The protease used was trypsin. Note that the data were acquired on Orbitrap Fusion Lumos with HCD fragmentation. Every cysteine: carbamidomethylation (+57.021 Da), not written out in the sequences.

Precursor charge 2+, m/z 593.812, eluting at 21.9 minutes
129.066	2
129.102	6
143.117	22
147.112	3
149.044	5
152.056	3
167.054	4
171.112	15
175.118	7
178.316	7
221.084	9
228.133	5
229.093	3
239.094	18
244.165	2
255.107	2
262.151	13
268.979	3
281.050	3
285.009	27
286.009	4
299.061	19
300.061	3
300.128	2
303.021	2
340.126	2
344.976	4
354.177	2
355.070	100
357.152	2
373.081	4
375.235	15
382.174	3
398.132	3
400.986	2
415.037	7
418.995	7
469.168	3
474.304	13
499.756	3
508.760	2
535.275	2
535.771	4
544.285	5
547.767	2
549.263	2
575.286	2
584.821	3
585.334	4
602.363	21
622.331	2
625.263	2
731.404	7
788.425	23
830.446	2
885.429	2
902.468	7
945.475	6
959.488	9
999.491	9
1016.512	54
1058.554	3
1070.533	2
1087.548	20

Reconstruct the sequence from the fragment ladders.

The precursor has m/z 593.812 and charge 2+, which gives a neutral mass of 1185.609 Da.

The y ions, taken from the C-terminus, build up from water plus a proton (19.018):
y1 175.118: +156.100 = R
y2 262.151: +87.033 = S
y3 375.235: +113.084 = L/I
y4 474.304: +99.069 = V
y5 602.363: +128.059 = Q
y6 731.404: +129.041 = E
y7 788.425: +57.021 = G
y8 902.468: +114.043 = N
y9 959.488: +57.020 = G
y10 1016.512: +57.024 = G
y11 1087.548: +71.036 = A
Spacing between the final y ion and MH+: 99.07 = V

b ions, from the N-terminus, starting at a proton (1.007):
b2 171.112: +170.105 = perhaps A + V, or G + L/I (order unknown)
b3 228.133: +57.021 = G

Result: VAGGNGEQVLSR, 1185.610 Da (calculated). Note that the steps do not separate L from I.

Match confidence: 99%
Fragment assignments: y1+ (175.118), y2+ (262.151), y3+ (375.235), y4+ (474.304), y5+ (602.363), y6+ (731.404), y7+ (788.425), y8+ (902.468), y9+ (959.488), y10+ (1016.512), y10++ (508.760), y11+ (1087.548), b2+ (171.112), b3+ (228.133), y5-NH3+ (585.334), y10-NH3+ (999.491), y10-H2O++ (499.756), y11-H2O++ (535.275), b5-NH3+ (382.174), a2+ (143.117), AG internal (129.066), GGN internal (229.093), AGGN internal (300.128)